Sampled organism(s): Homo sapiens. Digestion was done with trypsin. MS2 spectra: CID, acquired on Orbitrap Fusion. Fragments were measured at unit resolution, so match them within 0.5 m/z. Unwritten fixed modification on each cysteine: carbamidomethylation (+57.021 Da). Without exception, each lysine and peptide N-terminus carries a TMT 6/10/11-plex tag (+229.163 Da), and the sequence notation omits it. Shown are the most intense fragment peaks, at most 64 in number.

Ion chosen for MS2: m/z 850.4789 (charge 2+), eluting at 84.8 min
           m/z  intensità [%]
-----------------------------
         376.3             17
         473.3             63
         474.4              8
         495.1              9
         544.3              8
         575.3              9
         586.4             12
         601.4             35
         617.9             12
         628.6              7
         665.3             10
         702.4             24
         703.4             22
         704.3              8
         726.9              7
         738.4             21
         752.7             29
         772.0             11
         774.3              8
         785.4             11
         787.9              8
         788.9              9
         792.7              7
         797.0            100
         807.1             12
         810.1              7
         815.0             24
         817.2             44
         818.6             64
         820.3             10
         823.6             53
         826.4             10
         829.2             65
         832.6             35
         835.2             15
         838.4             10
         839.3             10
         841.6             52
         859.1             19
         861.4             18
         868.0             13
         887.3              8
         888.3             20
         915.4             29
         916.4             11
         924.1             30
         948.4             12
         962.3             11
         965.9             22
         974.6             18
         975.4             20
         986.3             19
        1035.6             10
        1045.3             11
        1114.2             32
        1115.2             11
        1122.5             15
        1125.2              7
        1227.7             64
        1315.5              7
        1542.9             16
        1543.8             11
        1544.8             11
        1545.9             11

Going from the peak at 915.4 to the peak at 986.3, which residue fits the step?
A gap of 70.9 fits alanine (A), residue mass 71.0.

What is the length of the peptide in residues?
It has 11 residues.

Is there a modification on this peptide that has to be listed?
Nope.

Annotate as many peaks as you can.
1227.7: b9, 473.3: y2, 841.6: prec-H2O++, 915.4: b6, 986.3: b7, 376.3: y1, 1122.5: y8, 586.4: y3, 948.4: y6, 785.4: y5, 916.4: b6 M+1, 1035.6: y7, 665.3: b4, 474.4: y2 M+1

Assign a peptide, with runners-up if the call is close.
NSFSSYAQLPK (0.99)

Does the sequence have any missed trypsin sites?
Count: 0.

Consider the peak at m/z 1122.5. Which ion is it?
m/z 1122.5 = y8; the last 8 residues (SSYAQLPK), charge 1+.

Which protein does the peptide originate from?
Spermatogenesis-defective protein 39 homolog (VIPAS39, Q9H9C1), residues 92 to 102.

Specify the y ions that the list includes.
y1, y2, y3, y5, y6, y7 and y8.